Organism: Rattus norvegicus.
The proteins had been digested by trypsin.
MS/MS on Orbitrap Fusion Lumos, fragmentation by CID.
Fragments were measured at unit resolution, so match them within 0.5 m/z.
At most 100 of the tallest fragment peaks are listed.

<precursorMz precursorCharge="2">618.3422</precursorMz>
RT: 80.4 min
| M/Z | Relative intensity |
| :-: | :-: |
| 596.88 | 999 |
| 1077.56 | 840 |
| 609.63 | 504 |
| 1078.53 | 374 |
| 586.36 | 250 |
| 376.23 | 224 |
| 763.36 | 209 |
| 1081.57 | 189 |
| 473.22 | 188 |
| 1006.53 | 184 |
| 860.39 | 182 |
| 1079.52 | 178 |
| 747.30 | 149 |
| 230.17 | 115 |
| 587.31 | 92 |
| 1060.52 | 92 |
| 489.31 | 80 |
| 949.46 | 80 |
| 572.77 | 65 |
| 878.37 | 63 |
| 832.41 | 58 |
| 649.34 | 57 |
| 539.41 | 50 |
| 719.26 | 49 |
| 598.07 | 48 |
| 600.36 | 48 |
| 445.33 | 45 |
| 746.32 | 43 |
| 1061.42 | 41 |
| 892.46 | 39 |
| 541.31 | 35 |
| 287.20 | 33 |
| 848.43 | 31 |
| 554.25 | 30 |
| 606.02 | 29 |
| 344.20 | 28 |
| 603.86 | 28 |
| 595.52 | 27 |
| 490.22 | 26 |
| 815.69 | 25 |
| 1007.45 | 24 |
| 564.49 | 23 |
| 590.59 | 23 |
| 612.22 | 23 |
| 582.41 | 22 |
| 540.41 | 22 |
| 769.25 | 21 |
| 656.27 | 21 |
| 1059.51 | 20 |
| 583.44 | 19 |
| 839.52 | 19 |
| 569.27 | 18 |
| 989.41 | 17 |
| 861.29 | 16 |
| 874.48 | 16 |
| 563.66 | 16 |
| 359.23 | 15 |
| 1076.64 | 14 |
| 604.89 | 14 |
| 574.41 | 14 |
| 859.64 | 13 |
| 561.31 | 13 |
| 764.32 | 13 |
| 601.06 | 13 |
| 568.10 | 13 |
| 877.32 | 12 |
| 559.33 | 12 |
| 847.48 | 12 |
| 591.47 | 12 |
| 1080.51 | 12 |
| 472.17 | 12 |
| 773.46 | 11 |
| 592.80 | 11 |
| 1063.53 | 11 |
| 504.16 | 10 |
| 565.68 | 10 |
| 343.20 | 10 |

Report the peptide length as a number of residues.
Length: 7 residues.

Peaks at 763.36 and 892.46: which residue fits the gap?
The observed gap, 129.10, agrees with the residue mass of glutamate (E), 129.04.

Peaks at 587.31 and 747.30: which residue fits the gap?
It works out to 159.99, which fits cysteine (C) with carbamidomethylation (residue mass 160.03).

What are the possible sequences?
(tmt)-GGENC(cam)IK(tmt), very strong

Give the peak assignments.
y1 +K(tmt) 376.23; y2 +I 489.31; y3 +C(cam) 649.34; y4 +N 763.36; y5 +E 892.46; y6 +G 949.46; b1 +(tmt)-G 287.20; b2 +G 344.20; b3 +E 473.22; b4 +N 587.31; b5 +C(cam) 747.30; b6 +I 860.39; y4-NH3 746.32; a3 445.33; a5 719.26; a6 832.41; p-H2O²⁺ 609.63; y2 M+1 490.22; y4 M+1 764.32; b6 M+1 861.29

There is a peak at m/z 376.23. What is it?
m/z: 376.23 | Ion: y1 | Description: the last residue (K), charge 1+